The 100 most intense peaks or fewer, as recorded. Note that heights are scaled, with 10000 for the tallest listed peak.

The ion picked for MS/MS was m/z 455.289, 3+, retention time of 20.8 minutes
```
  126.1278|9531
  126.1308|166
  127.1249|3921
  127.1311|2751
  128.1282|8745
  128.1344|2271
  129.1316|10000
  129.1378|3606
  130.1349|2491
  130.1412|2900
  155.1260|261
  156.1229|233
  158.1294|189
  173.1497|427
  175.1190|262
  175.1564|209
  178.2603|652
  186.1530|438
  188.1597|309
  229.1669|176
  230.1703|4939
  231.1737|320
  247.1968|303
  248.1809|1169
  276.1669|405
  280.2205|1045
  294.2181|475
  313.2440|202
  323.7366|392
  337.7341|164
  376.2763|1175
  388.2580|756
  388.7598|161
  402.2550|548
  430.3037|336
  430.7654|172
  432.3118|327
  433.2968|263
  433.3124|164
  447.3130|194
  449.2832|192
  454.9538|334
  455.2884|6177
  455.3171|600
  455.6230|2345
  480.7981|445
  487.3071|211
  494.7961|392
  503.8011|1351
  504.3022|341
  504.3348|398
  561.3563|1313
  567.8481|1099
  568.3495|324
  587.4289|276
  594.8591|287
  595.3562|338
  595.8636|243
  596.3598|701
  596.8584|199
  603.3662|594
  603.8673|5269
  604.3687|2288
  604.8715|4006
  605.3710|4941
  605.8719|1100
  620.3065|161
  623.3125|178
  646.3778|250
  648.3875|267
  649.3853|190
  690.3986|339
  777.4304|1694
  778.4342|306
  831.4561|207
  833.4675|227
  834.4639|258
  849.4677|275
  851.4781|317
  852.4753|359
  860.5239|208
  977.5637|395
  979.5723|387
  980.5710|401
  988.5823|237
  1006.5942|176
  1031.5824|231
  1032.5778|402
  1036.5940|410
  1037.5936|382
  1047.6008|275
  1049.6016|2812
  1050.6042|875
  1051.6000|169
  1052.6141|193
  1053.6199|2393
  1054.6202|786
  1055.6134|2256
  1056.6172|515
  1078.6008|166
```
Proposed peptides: {"[TMT6plex]-K[TMT6plex]TGDGAK[TMT6plex]": "50%", "[TMT6plex]-K[TMT6plex]TDGGAK[TMT6plex]": "30%"}
The peaks leave doubt about the order of one residue pair.
Observed mass: 1362.845 Da
Fragment matches (best match):
376.2763 y1
447.3130 y2
504.3348 y3
777.4304 y6
587.4289 b1
294.2181 b1++
860.5239 b4
430.7654 b4++
988.5823 b6
494.7961 b6++
487.3071 y3-NH3
449.2832 p-H2O+++
455.2884 p+++
230.1703 tag ion
126.1278 reporter ion
126.1308 reporter ion
127.1249 reporter ion
127.1311 reporter ion
128.1282 reporter ion
128.1344 reporter ion
129.1316 reporter ion
129.1378 reporter ion
130.1349 reporter ion
130.1412 reporter ion
231.1737 tag ion M+1
455.6230 p+++ M+1
778.4342 y6 M+1

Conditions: Source species: Cricetulus griseus. The study compares the proteomes of antibody-producing Chinese hamster lung (CHL-YN) cells, antibody-producing CHO-K1 cells and Chinese hamster lung tissue. The aim is to find which features of the fast-growing CHL-YN host come from the tissue and which are unique to the cell line. Biological triplicates of each group were TMT10plex-labelled, pooled and fractionated into 24 fractions, so each run holds all groups. Recorded for this sample: tmt channels: CHO-K1-IgG cells, CHL-YN-IgG cells, lung tissue (triplicates); fraction: 12. Digestion was done with trypsin. Acquired on Orbitrap Fusion Lumos with HCD.